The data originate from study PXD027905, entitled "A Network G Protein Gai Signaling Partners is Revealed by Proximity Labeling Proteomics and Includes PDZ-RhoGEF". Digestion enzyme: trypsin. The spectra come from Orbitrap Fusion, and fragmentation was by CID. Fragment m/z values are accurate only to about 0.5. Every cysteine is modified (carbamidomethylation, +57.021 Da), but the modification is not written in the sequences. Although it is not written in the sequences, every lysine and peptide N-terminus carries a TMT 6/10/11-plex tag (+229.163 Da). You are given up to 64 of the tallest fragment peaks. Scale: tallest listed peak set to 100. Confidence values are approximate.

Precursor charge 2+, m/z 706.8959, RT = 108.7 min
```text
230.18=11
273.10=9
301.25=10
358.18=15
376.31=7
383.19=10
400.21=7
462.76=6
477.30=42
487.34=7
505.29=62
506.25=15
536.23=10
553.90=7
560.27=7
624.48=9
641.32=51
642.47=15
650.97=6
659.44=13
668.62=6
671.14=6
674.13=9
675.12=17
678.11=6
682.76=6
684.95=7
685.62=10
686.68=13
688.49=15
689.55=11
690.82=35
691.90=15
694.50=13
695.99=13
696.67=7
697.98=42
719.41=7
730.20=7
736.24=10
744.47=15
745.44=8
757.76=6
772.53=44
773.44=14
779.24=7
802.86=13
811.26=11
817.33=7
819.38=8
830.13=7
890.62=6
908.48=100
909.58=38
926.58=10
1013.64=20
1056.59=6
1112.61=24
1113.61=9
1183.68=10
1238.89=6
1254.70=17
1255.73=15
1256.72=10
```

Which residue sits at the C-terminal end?
R, arginine.

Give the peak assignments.
- 400.21: y4
- 641.32: y7
- 908.48: y10
- 1112.61: y12
- 301.25: b1
- 358.18: b2
- 505.29: b3
- 659.44: b5
- 772.53: b6
- 926.58: b8
- 1013.64: b9
- 383.19: y4-NH3
- 890.62: y10-H2O
- 477.30: a3
- 744.47: a6
- 273.10: a1 or y6 2+
- 697.98: parent-H2O 2+
- 506.25: b3 M+1
- 642.47: y7 M+1
- 773.44: b6 M+1
- 909.58: y10 M+1
- 1113.61: y12 M+1

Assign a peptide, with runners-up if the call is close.
AGFPGLPGSPGAR
Estimated confidence: confident, 99%
Competing matches: none in contention